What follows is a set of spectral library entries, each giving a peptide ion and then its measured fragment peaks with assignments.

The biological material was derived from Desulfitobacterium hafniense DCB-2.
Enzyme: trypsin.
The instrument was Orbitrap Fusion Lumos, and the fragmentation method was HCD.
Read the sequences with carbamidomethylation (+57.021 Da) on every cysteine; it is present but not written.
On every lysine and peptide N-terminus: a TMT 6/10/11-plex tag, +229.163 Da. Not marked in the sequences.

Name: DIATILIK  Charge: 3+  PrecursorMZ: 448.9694
120.081, 2; 159.092, 2; 169.077, 3; 178.255, 2; 187.087, 7;
188.071, 4; 193.081, 1; 199.181, 3; 215.083, 27; 228.151, 1;
230.171, 10 (intact tag); 233.093, 3; 257.149, 4; 275.160, 7; 277.166, 1;
279.099, 1; 301.245, 5; 306.683, 1; 310.229, 1; 329.240, 10;
331.188, 1; 345.199, 9 (b1); 349.207, 3; 357.238, 100; 359.245, 30;
376.278, 31 (y1); 430.289, 4 (a2); 431.285, 5; 458.284, 11 (b2); 476.310, 8;
489.363, 28 (y2); 501.326, 2 (a3); 529.321, 19 (b3); 533.332, 2; 549.363, 2;
559.347, 4; 577.358, 5; 586.343, 6; 586.380, 1; 602.375, 4 (a4);
602.447, 11 (y3); 612.358, 20 (b4-H2O); 630.369, 27 (b4); 636.395, 3; 646.379, 2;
664.390, 1; 697.449, 1; 715.459, 3 (a5); 725.443, 5 (b5-H2O); 743.453, 6 (b5);
856.538, 1 (b6)
Reliability: 99%

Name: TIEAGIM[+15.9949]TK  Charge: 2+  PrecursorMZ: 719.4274
110.072, 4; 173.150, 4; 175.120, 3; 175.157, 3; 176.160, 7;
178.251, 10; 186.153, 3; 188.160, 6; 230.171, 63 (intact tag); 230.178, 2;
260.206, 2; 273.213, 5; 287.193, 8; 288.237, 3; 301.245, 3;
303.224, 18 (a1); 313.209, 3; 331.219, 39 (b1); 376.277, 38 (y1); 416.309, 13 (a2);
426.293, 3 (b2-H2O); 431.283, 3; 444.304, 20 (b2); 460.299, 7 (y2-NH3); 477.326, 16 (y2);
485.295, 6; 503.269, 6; 503.301, 2; 534.347, 4; 545.352, 10 (a3);
560.363, 31 (y3-CH4SO); 573.347, 39 (b3); 616.389, 4 (a4); 624.360, 2 (y3); 644.384, 19 (b4);
659.395, 7; 665.414, 6; 673.448, 5 (y4-CH4SO); 678.421, 6; 687.427, 100 (p-CH4SO++);
701.406, 36 (b5); 711.914, 5; 730.469, 17 (y5-CH4SO); 758.465, 2; 768.485, 2;
786.495, 43 (a6); 801.506, 20 (y6-CH4SO); 814.490, 22 (b6); 865.502, 2 (y6); 897.528, 10 (b7-CH4SO);
912.539, 3; 930.549, 15 (y7-CH4SO); 994.547, 2 (y7); 998.576, 5 (b8-CH4SO); 1016.586, 4;
1043.634, 11 (y8-CH4SO); 1144.681, 8; 1197.706, 3; 1198.704, 5; 1215.720, 25;
1216.718, 29; 1218.728, 13; 1219.726, 16; 1279.718, 3
Reliability: 99%

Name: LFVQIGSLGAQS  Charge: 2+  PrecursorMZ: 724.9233
101.071, 15 (imm(Q)); 106.050, 4 (y1); 116.071, 6; 120.082, 5 (imm(F)); 120.280, 4;
120.365, 4; 135.302, 4; 138.143, 4; 145.644, 5; 155.794, 4;
161.704, 5; 166.749, 6; 167.099, 5; 167.891, 4; 170.820, 5;
171.113, 5 (internal IG); 178.253, 96; 180.498, 5; 181.544, 5; 199.072, 11;
200.103, 5 (internal AQ); 200.975, 5; 210.384, 5; 216.099, 24 (y2-H2O); 217.083, 23 (y2-NH3);
223.306, 5; 224.733, 4; 227.448, 5; 230.171, 16 (intact tag); 234.109, 8 (y2);
240.135, 10 (internal IGS-H2O); 243.749, 5; 249.406, 5; 258.146, 9 (internal IGS); 297.308, 6;
309.517, 6; 315.260, 8 (a1); 343.256, 20 (b1); 351.501, 6; 358.266, 8;
386.262, 18; 490.326, 44 (b2); 495.427, 6; 511.808, 5; 556.022, 6;
561.400, 7 (a3); 584.381, 7; 589.394, 45 (b3); 606.421, 10; 611.374, 14;
612.378, 27; 689.457, 14 (a4); 697.467, 8; 717.453, 100 (b4); 802.540, 7 (a5);
830.536, 13 (b5); 887.557, 23 (b6); 946.592, 11 (a7); 956.581, 28 (b7-H2O); 957.570, 6 (b7-NH3);
974.591, 38 (b7); 1144.695, 14 (b9); 1352.359, 6; 1378.199, 6
Reliability: 99%

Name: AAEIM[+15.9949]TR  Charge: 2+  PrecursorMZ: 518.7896
112.087, 2 (imm(R-NH3)); 116.071, 5; 149.045, 3; 158.093, 6 (y1-NH3); 167.056, 3;
173.150, 3; 175.120, 23 (y1); 178.248, 4; 178.255, 11; 188.160, 2;
197.104, 4; 199.108, 4; 199.156, 9; 215.140, 3; 227.104, 2;
230.125, 4; 230.171, 20 (intact tag); 243.146, 5; 258.170, 3; 259.141, 8 (y2-NH3);
273.213, 7 (a1); 276.167, 3 (y2); 281.052, 2; 284.137, 4; 299.063, 10;
301.209, 6 (b1); 302.147, 2; 317.171, 2; 342.178, 2; 344.977, 3;
372.246, 5 (b2); 376.277, 6; 415.739, 3; 425.263, 9; 429.246, 2;
458.758, 3; 464.777, 3; 472.289, 6 (y4-CH4SO); 473.294, 6 (a3); 473.764, 5;
486.789, 100 (p-CH4SO++); 487.311, 7; 501.289, 25 (b3); 502.784, 26; 503.215, 3;
511.276, 3; 539.341, 2; 586.378, 15 (a4); 614.373, 12 (b4); 618.332, 8;
636.394, 7; 661.373, 9; 672.369, 4 (y6-CH4SO); 689.280, 3; 694.403, 2;
695.398, 2; 697.411, 8 (b5-CH4SO); 707.292, 2; 715.421, 3; 743.406, 5 (b5-H2O);
814.444, 14; 817.454, 10; 818.451, 12; 879.438, 4
Reliability: 98%

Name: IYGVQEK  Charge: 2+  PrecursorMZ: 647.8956
136.076, 1 (imm(Y)); 145.143, 1; 158.137, 1; 173.150, 3; 175.157, 2;
176.160, 7; 176.166, 2; 178.249, 6; 178.256, 7; 186.153, 3;
188.160, 8; 221.093, 2 (internal YG); 229.168, 2; 230.171, 100 (intact tag); 230.178, 4;
258.109, 1 (internal QE); 283.942, 1; 285.156, 1 (internal GVQ); 315.261, 33 (a1); 320.161, 2 (internal YGV);
329.182, 1; 330.182, 1; 330.272, 2; 342.272, 2; 343.256, 32 (b1);
353.265, 1; 376.278, 21 (y1); 458.226, 1; 459.226, 1; 478.326, 4 (a2);
487.310, 2 (y2-H2O); 505.321, 14 (y2); 506.320, 17 (b2); 542.686, 1; 563.342, 23 (b3);
580.593, 1; 592.263, 1; 615.369, 3 (y3-H2O); 616.354, 6 (y3-NH3); 631.344, 1;
633.380, 19 (y3); 634.416, 7 (a4); 653.813, 1; 662.411, 15 (b4); 679.440, 2;
732.448, 7 (y4); 762.474, 2; 789.470, 23 (y5); 794.406, 3; 891.516, 2 (a6);
919.513, 7 (b6); 935.509, 3 (y6-NH3); 937.523, 6; 952.534, 41 (y6); 978.530, 3;
980.527, 2; 992.212, 1; 1065.620, 10; 1119.637, 5; 1122.646, 2;
1136.657, 34; 1137.655, 41; 1140.663, 13; 1193.240, 1
Reliability: 99%